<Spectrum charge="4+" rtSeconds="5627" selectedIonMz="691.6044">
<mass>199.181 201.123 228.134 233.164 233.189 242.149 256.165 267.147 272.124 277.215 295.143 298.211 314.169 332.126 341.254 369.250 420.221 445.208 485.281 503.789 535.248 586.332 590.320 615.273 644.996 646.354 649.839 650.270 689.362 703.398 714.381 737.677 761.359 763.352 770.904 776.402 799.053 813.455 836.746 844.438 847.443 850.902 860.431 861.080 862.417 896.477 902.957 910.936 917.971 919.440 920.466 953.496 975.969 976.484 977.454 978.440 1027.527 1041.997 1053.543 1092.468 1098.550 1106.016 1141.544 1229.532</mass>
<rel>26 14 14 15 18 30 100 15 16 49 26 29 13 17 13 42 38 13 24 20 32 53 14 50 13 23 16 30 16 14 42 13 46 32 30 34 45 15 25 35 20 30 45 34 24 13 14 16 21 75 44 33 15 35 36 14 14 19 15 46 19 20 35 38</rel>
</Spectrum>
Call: AIALIAEMIHTASLVHDDVIDDASSR [0.99]
Modifications: none
Elemental formula: C118H195N33O41S
Calculated mass: 2762.3909 Da
Precursor mass error: -0.9 ppm
Intensity explained: 53%
Bond coverage: 16 of 25
Observed mass: 2762.388 Da
Residues whose order the peaks leave open: A1-I2, E7-M8, T11-V15, A23-R26
Fragment ions: 420.221 [y4], 535.248 [y5], 650.270 [y6], 763.352 [y7], 862.417 [y8], 977.454 [y9], 1092.468 [y10], 1229.532 [y11], 615.273 [y11^2], 850.902 [y16^2], 919.440 [y17^2], 975.969 [y18^2], 1106.016 [y20^2], 737.677 [y20^3], 1141.544 [y21^2], 761.359 [y21^3], 799.053 [y22^3], 836.746 [y23^3], 860.431 [y24^3], 256.165 [b3], 369.250 [b4], 813.455 [b8], 910.936 [y17-NH3^2], 341.254 [a4], 201.123 [int. SL], 298.211 [int. IAL], 314.169 [int. IAE], 332.126 [int. AEM], 445.208 [int. IAEM]

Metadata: Source organism: Homo sapiens. The sample: strain: HEK293; material: cell lysate; extract: GFP-Trap affinity pull-down. For digestion, trypsin was used. Run on Q Exactive HF-X, fragmented with HCD.